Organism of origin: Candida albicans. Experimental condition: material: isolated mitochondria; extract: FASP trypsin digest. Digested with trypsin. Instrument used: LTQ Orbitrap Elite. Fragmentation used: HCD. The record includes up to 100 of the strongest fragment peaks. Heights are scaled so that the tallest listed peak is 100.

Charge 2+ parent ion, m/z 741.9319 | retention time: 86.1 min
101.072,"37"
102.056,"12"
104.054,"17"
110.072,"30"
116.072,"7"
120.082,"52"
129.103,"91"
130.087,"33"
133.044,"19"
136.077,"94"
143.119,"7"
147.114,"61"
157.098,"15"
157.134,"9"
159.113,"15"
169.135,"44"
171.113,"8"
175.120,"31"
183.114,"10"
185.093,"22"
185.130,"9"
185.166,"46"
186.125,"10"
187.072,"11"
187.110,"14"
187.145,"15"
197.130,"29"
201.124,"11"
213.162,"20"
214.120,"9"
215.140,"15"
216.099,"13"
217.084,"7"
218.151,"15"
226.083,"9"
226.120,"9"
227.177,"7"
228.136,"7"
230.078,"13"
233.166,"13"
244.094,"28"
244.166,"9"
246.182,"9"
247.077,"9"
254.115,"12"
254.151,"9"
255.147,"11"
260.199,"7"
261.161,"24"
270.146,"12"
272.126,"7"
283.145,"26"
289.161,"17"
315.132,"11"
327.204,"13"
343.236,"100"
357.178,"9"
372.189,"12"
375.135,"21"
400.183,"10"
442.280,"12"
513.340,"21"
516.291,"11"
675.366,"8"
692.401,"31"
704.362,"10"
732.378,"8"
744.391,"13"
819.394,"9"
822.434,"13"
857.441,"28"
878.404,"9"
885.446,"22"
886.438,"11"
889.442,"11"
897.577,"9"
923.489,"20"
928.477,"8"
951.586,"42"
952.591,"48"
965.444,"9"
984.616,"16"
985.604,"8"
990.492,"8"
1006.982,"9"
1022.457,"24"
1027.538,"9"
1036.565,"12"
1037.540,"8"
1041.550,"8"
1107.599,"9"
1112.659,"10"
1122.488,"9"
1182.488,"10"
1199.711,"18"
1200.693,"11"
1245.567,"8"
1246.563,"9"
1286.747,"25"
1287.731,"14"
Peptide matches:
#1 VPSSGASSALIGIPVK - secure
PTMs: none
Precursor error: +2.6 ppm
Backbone bonds with an ion: 12 of 15
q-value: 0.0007
Source protein: Cytochrome b-c1 complex subunit 2, mitochondrial (QCR2, P83782)
Protein positions: 232-247
Order not fixed by the main ion series: G5-A6, S8-L10
Fragment annotation: {"129.103": "y1-H2O", "130.087": "y1-NH3", "147.114": "y1", "169.135": "a2", "197.130": "b2", "216.099": "int. SGA", "246.182": "y2", "254.115": "int. PSS-H2O", "272.126": "int. PSS", "343.236": "y3", "400.183": "int. PSSGA", "513.340": "y5", "692.401": "y15²⁺", "857.441": "b10", "897.577": "y9", "984.616": "y10", "1027.538": "b12", "1112.659": "y12", "1199.711": "y13", "1286.747": "y14"}